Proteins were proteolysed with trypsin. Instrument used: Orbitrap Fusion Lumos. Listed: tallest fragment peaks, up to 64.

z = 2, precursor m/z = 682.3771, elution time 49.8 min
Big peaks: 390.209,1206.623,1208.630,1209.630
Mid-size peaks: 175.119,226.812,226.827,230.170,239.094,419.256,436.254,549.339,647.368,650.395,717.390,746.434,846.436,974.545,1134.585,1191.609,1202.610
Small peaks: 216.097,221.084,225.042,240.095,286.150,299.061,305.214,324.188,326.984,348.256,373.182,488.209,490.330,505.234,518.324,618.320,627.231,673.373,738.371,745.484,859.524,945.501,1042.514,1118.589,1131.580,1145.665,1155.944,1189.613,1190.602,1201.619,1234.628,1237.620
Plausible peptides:
#1 [TMTpro]-NVEVLDSGAR	very high, 99%
Modified residues: a TMTpro tag on the N-terminus; Chemical formula: C51[13C]7H99N15[15N]2O20; Monoisotopic mass: 1362.7428 Da; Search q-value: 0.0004; Observed mass: 1362.740 Da; Order taken from the database: S7-G8
Fragment matches: y1 175.119; internal-SGA 216.097; y3-NH3 286.150; intact tag 305.214; y4-NH3 373.182; y4 390.209; b1 419.256; y5-NH3 488.209; a2 490.330; y5 505.234; b2 518.324; y6 618.320; b3 647.368; precursor-H2O++ 673.373; y7 717.390; b4 746.434; y8 846.436; b5 859.524; y9 945.501; b6 974.545; b8 1118.589